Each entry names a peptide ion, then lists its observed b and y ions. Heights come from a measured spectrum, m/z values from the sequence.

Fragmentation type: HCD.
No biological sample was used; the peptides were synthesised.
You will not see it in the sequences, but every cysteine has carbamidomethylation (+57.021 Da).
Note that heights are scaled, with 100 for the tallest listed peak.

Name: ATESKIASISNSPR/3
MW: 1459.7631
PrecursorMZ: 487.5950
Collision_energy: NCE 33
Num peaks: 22
173.092 18 b2
175.119 10 y1
272.172 13 y2
280.643 3 y5 2+
359.204 18 y3
389.167 4 b4
416.220 2 y8 2+
473.247 31 y4
517.262 9 b5
536.809 8 y10 2+
560.279 100 y5
580.325 11 y11 2+
630.346 6 b6
643.833 2 b13 2+
644.846 11 y12 2+
673.363 15 y6
695.370 5 y13 2+
701.383 4 b7
760.395 23 y7
788.415 13 b8
831.432 32 y8
944.516 16 y9

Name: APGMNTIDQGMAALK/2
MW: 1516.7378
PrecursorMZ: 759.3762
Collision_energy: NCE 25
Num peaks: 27
147.113 18 y1
169.097 9 b2
226.119 9 b3
260.197 17 y2
331.234 12 y3
357.159 13 b4
402.271 10 y4
471.202 12 b5
572.250 3 b6
590.333 14 y6
675.331 3 y13 2+
685.334 10 b7
718.392 23 y7
723.858 100 y14 2+
800.361 19 b8
833.419 45 y8
928.419 3 b9
946.503 33 y9
985.441 6 b10
1047.550 28 y10
1116.481 3 b11
1161.593 38 y11
1187.518 3 b12
1258.555 16 b13
1292.634 6 y12
1349.655 23 y13
1371.640 7 b14

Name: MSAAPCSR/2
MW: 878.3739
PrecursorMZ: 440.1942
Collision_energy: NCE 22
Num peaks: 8
175.119 15 y1
219.080 17 b2
290.117 24 b3
361.154 23 b4
519.234 100 y4
590.271 14 y5
661.309 42 y6
748.341 51 y7

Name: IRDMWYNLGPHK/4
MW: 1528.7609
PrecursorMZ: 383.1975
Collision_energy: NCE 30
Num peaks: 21
147.113 14 y1
191.116 7 y3 2+
193.113 11 b3 2+
219.627 2 y4 2+
270.192 8 b2
276.169 8 y5 2+
284.172 19 y2
333.190 7 y6 2+
351.673 2 b5 2+
381.224 26 y3
385.219 100 b3
414.722 16 y7 2+
438.246 56 y4
507.761 1 y8 2+
516.260 40 b4
551.330 38 y5
573.282 5 y9 2+
665.373 38 y6
702.339 25 b5
828.436 12 y7
865.403 2 b6

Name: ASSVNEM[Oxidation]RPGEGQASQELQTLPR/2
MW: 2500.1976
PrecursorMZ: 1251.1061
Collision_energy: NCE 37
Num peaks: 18
175.119 33 y1
272.172 72 y2
385.256 25 y3
459.220 8 b5
486.303 26 y4
588.262 17 b6
614.362 15 y5
727.446 83 y6
805.910 19 y15 2+
883.961 23 y16 2+
891.399 11 b8
957.479 12 y17 2+
984.547 17 y8
1071.579 22 y9
1142.616 20 y10
1327.696 74 y12
1513.760 10 y14
1610.813 100 y15

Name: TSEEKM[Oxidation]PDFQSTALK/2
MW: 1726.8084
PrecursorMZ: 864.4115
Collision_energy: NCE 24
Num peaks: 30
147.113 10 y1
189.087 3 b2
260.197 12 y2
318.130 4 b3
331.234 6 y3
432.282 3 y4
447.172 23 b4
519.314 9 y5
575.267 24 b5
605.258 2 b10 2+
641.329 18 y11 2+
647.372 5 y6
705.850 22 y12 2+
722.303 46 b6
734.817 6 b13 2+
770.372 14 y13 2+
791.359 8 b14 2+
794.441 15 y7
813.888 5 y14 2+
909.468 3 y8
934.382 8 b8
1006.520 100 y9
1081.451 3 b9
1153.556 33 y10
1209.509 4 b10
1281.651 5 y11
1397.589 2 b12
1410.693 2 y12
1468.626 4 b13
1581.710 4 b14

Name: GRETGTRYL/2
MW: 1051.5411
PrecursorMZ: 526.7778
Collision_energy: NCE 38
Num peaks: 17
132.102 20 y1
214.130 31 b2
295.165 32 y2
301.648 2 b6 2+
343.172 20 b3
379.699 94 b7 2+
444.220 19 b4
451.266 11 y3
461.230 15 b8 2+
498.267 9 y8 2+
501.242 28 b5
552.314 14 y4
602.289 34 b6
609.336 65 y5
710.383 99 y6
758.390 2 b7
839.426 100 y7

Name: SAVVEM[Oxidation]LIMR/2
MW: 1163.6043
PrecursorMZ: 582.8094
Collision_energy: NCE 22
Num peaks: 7
159.076 35 b2
258.145 72 b3
306.159 44 y2
454.241 48 y7 2+
503.775 71 y8 2+
808.406 100 y6
907.474 82 y7

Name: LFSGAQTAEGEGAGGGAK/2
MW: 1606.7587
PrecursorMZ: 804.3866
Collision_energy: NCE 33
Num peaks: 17
147.113 22 y1
218.150 9 y2
261.160 43 b2
275.171 15 y3
332.193 16 y4
389.214 49 y5
460.251 22 y6
517.273 63 y7
646.315 21 y8
703.337 90 y9
832.380 66 y10
903.417 99 y11
1004.464 100 y12
1132.523 46 y13
1203.560 13 y14
1260.582 24 y15
1347.614 35 y16

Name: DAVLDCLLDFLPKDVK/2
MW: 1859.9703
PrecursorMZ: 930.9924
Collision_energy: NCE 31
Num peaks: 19
147.113 26 y1
187.071 32 b2
246.181 16 y2
286.140 44 b3
361.208 10 y3
399.224 10 b4
489.303 4 y4
514.251 6 b5
586.356 100 y5
699.440 16 y6
787.365 6 b7
788.426 8 y13 2+
846.508 20 y7
961.535 27 y8
1074.619 29 y9
1187.703 11 y10
1347.734 9 y11
1462.761 20 y12
1575.845 6 y13

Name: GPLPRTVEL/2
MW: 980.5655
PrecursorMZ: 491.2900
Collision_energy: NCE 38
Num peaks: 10
132.102 15 y1
155.081 75 b2
268.166 3 b3
521.319 2 b5
617.362 4 y5
622.367 5 b6
714.414 100 y6
721.436 6 b7
827.499 19 y7
850.478 10 b8

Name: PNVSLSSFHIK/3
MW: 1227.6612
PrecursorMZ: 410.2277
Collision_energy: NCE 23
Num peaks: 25
147.113 16 y1
199.132 3 y3 2+
212.103 42 b2
260.197 16 y2
272.666 10 y4 2+
311.171 29 b3
316.182 30 y5 2+
359.698 61 y6 2+
397.256 23 y3
398.203 100 b4
416.240 10 y7 2+
459.756 22 y8 2+
485.243 27 b9 2+
509.290 28 y9 2+
511.287 30 b5
541.785 7 b10 2+
544.324 39 y4
566.311 27 y10 2+
598.320 6 b6
631.356 88 y5
685.352 4 b7
718.388 91 y6
831.472 11 y7
918.504 32 y8
969.479 1 b9

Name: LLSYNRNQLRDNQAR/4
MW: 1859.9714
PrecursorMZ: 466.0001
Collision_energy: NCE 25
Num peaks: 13
175.119 1 y1
227.175 4 b2
314.207 1 b3
380.196 1 y6 2+
424.229 1 y10 3+
436.738 1 y7 2+
462.243 1 y11 3+
488.258 1 y4
500.768 1 y8 2+
516.598 3 y12 3+
545.608 100 y13 3+
557.789 1 y9 2+
583.303 31 y14 3+